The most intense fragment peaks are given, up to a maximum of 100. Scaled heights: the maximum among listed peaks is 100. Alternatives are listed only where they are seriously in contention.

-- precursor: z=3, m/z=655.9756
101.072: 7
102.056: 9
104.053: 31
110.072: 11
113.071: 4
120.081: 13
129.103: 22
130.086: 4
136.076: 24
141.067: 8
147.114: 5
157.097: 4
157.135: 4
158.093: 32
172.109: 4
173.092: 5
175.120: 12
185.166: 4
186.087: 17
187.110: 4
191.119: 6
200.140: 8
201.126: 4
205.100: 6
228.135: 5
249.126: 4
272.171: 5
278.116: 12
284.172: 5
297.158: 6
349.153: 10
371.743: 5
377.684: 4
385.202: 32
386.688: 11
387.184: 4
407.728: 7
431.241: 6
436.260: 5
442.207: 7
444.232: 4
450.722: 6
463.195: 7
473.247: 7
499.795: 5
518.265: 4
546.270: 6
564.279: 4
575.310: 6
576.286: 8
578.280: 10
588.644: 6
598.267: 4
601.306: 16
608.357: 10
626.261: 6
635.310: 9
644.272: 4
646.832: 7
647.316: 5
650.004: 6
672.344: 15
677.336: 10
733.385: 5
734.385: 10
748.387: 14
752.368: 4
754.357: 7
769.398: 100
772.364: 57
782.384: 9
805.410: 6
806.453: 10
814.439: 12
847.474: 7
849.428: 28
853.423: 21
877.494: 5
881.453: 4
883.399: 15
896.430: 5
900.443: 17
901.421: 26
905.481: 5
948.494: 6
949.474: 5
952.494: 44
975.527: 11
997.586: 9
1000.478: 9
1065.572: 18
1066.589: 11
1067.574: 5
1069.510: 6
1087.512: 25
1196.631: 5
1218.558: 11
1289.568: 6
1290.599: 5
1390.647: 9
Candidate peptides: {"NAYNITAMSVEPEDFHK": 0.99}
PTMs: none
Elemental formula: C86H128N22O29S
Intensity explained: 39%
Cleavages seen: 14 of 16
From protein: L-threonine 3-dehydrogenase, mitochondrial (DEACI_1360, A0A8S0XVZ4)
Protein's organism: Acididesulfobacillus acetoxydans
Annotation:
imm E: 102.056
imm M: 104.053
imm H: 110.072
imm F: 120.081
y1-H2O: 129.103
y1-NH3: 130.086
imm Y: 136.076
y1: 147.114
a2: 158.093
b2: 186.087
y2: 284.172
b3: 349.153
y6-H2O 2+: 377.684
y6 2+: 386.688
y3: 431.241
y7-H2O 2+: 442.207
b4: 463.195
y4: 546.270
b5: 576.286
int. PEDFH: 626.261
b6: 677.336
y13 2+: 752.368
y6-H2O: 754.357
y6: 772.364
y7-H2O: 883.399
y7: 901.421
y8: 1000.478
y9-H2O: 1069.510
y9: 1087.512
y10: 1218.558
y11: 1289.568
y12: 1390.647
Likely interfering peptide: AFPEHSLAVIMPAQSNPR (3+), giving y1 175.120, y2 272.171, y4 473.247, y5 601.306, y6 672.344, y7 769.398, b7 782.384, b8 853.423, y8 900.443, b9 952.494, b10 1065.572

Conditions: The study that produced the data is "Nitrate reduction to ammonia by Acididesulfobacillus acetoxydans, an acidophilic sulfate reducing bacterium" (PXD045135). The sample was prepared from Acididesulfobacillus acetoxydans. The peptides result from digestion with trypsin. Instrument: Orbitrap Exploris 480; fragmentation: HCD.